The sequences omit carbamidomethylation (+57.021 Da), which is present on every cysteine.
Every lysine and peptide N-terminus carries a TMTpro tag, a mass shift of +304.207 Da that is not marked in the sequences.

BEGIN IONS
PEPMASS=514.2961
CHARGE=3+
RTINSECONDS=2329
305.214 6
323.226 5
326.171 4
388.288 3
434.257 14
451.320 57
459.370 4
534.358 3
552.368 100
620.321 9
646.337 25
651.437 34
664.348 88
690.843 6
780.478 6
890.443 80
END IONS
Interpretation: EETPEVTK
Reliability: 0.99
Precursor mass error: +1.5 ppm
Bonds covered: 6 of 7
Protein's organism: Homo sapiens
Measured neutral mass: 1539.866 Da
Stretches of unproven order: E2-T3
Assigned peaks: {"305.21": "tag ion", "326.17": "int. PEV", "434.26": "b(1)", "451.32": "y(1)", "534.36": "y(2)-H2O", "552.37": "y(2)", "646.34": "b(3)-H2O", "651.44": "y(3)", "664.35": "b(3)", "780.48": "y(4)", "890.44": "b(5)"}

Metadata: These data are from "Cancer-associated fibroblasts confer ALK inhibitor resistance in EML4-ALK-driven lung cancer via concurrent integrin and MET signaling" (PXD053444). Sample from Homo sapiens. Recorded for this sample: run type: fraction series; extract: whole proteome (no phospho-enrichment); tmt channels: vehicle (DMSO) or ALK inhibitor (AL1), monoculture or coculture with fibroblasts, 4 replicates each; fraction: 05. Enzyme: trypsin. Instrument of acquisition: Q Exactive.